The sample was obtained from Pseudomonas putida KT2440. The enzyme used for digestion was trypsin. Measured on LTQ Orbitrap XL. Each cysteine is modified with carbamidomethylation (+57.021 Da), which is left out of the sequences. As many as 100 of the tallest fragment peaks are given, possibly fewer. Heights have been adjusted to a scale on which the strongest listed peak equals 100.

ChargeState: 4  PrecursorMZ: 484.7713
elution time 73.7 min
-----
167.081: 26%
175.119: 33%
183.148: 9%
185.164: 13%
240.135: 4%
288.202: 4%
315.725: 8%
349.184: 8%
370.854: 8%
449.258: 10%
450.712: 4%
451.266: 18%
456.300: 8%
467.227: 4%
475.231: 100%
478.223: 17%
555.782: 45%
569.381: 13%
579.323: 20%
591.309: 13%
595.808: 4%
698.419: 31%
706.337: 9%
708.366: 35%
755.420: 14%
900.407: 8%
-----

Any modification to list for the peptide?
Modifications to report: none.

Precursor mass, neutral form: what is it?
First m/z − 1.00728, then × 4: 1935.056 Da.

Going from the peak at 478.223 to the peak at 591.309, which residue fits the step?
Gap of 113.086 observed, consistent with residue mass 113.084 for leucine or isoleucine (L/I).

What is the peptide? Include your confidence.
TRVVLEKPIGHDLESSR
Est. probability: 99%

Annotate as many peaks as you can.
555.782: y10++, 175.119: y1, 698.419: b6, 478.223: y4, 569.381: b5, 591.309: y5, 449.258: b12+++, 706.337: y6, 349.184: y3, 900.407: y8, 370.854: y10+++, 456.300: b4, 450.712: y8++

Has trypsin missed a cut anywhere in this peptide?
The sequence shows 1: after R2.

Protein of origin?
Glucose-6-phosphate 1-dehydrogenase (zwfA, Q88P31), residues 139 to 155.

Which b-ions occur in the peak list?
b4, b5, b6 and b12.